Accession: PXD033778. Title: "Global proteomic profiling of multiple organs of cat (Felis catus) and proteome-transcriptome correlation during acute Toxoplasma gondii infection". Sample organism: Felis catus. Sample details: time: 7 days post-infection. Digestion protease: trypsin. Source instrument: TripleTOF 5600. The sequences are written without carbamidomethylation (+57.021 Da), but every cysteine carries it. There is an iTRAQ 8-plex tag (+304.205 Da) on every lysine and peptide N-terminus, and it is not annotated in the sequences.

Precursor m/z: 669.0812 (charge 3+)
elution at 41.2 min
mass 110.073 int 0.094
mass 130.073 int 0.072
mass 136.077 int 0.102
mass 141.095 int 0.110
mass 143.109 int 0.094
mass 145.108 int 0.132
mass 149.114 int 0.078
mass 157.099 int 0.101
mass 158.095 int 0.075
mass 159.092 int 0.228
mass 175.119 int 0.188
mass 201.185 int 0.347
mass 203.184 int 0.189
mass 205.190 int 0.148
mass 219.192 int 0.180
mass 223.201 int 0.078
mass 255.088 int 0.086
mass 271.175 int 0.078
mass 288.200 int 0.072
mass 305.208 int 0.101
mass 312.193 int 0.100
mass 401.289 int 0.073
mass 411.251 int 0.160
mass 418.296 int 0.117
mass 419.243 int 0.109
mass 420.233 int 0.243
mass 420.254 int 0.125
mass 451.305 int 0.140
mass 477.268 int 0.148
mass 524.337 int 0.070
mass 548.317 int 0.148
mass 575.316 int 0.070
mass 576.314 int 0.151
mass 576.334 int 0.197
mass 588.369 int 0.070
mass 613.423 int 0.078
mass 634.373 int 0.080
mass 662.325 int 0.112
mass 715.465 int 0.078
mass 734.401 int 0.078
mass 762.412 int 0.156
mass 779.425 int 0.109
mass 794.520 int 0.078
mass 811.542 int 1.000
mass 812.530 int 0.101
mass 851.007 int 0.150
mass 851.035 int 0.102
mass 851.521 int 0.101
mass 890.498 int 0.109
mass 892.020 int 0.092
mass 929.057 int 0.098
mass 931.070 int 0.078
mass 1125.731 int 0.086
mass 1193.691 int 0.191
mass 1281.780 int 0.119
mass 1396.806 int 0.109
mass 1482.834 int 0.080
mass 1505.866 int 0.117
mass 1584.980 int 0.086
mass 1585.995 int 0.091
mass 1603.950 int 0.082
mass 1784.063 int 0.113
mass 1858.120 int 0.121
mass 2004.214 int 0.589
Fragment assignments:
158.095  y1-NH3
159.092  immonium W
175.119  y1
271.175  y2-NH3
288.200  y2
312.193  int PTL
401.289  y3
420.233  b1
477.268  b2
576.334  b3
613.423  y8-H2O++
715.465  y9++
762.412  b4
794.520  y7-NH3
811.542  y7
851.007  b10-NH3++
1505.866  b8
1585.995  y11
Putative IDs:
1) DGVWKPTLVILR (confident, 99%)
PTMs: only the fixed ones
Monoisotopic mass: 2004.2345 Da
Error: -6.4 ppm
Intensity explained: 36%
Bond coverage: 9 of 11
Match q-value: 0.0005
Measured neutral mass: 2004.222 Da
Order not fixed by the main ion series: P6-L8